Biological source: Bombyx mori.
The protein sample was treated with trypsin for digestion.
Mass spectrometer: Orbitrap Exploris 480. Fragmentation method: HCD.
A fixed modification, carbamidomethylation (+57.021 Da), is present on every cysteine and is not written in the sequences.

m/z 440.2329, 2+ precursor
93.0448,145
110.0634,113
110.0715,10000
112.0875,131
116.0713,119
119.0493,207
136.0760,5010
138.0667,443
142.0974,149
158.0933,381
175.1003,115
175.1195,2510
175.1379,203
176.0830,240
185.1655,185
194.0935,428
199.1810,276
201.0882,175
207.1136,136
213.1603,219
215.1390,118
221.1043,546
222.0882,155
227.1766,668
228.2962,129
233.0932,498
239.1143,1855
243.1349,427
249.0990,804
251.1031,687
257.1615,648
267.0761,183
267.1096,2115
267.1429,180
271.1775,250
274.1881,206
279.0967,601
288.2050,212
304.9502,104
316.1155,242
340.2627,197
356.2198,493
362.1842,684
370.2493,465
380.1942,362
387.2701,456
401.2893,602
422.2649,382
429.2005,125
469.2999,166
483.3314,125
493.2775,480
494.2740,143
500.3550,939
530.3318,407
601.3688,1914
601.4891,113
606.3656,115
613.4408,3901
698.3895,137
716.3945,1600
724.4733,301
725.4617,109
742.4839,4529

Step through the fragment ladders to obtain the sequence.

The precursor at m/z 440.2329, charge 2+, has a neutral mass of 878.451 Da.

y-ion series, C-terminus onward, starting at 19.018 (water plus a proton):
y1 175.1195: +156.1017 = R
y2 288.2050: +113.0855 = L/I
y3 401.2893: +113.0843 = L/I
y4 530.3318: +129.0425 = E
y5 601.3688: +71.0370 = A
y6 716.3945: +115.0257 = D
Final y -> MH+: 163.06 = Y

The sequence assigned to this spectrum is YDAELIR, and its computed mass is 878.450 Da. The mass differences alone cannot distinguish L from I.

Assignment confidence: 0.99
Assigned peaks:
136.08  immonium Y
175.12  y1
601.37  y5
716.39  y6
251.10  a2
401.29  y3
279.10  b2
356.22  internal ELI
530.33  y4
158.09  y1-NH3
271.18  y2-NH3
316.12  internal DAE
288.21  y2
698.39  y6-H2O
112.09  immonium R-NH3
429.20  internal DAEL
Probable co-eluting peptide: HELLLVR, 2+, precursor 440.27. Ions: b2 267.11, y2 274.19, b3 380.19, y3 387.27, b4 493.28, y4 500.36, b5 606.37, y5 613.44, y6 742.48